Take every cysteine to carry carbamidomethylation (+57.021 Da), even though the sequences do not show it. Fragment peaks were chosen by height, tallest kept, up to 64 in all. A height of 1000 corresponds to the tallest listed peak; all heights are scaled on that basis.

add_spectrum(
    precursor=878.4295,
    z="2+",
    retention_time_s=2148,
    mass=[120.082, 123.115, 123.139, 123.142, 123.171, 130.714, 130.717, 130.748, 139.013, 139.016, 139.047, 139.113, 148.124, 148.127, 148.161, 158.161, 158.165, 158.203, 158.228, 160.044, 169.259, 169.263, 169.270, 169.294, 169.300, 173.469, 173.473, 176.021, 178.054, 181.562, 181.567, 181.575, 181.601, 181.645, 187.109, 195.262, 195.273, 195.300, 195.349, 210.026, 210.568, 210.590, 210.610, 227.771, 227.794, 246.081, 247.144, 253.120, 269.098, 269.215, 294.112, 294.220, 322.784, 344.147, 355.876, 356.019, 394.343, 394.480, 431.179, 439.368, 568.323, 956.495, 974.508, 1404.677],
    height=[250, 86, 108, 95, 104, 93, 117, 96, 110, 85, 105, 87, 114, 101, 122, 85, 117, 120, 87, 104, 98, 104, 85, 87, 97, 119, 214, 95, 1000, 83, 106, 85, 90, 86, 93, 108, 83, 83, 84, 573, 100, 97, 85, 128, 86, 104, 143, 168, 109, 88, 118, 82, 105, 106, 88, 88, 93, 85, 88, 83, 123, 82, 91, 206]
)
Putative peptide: EIDKPFLMSVEDVFS
Certainty: 60%
Peak identities:
120.08,immonium F
253.12,y2
956.50,b8-H2O
974.51,b8
1404.68,b12

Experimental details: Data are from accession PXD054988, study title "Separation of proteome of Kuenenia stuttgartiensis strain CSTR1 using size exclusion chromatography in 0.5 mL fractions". Organism(s): Candidatus Kuenenia stuttgartensis. Experimental condition: run type: fraction series; strain: CSTR1; material: cell extract; extract: size exclusion fraction F17 (0.5 mL); fraction: F17. Digest: trypsin. Recorded with HCD fragmentation (instrument: Orbitrap Fusion).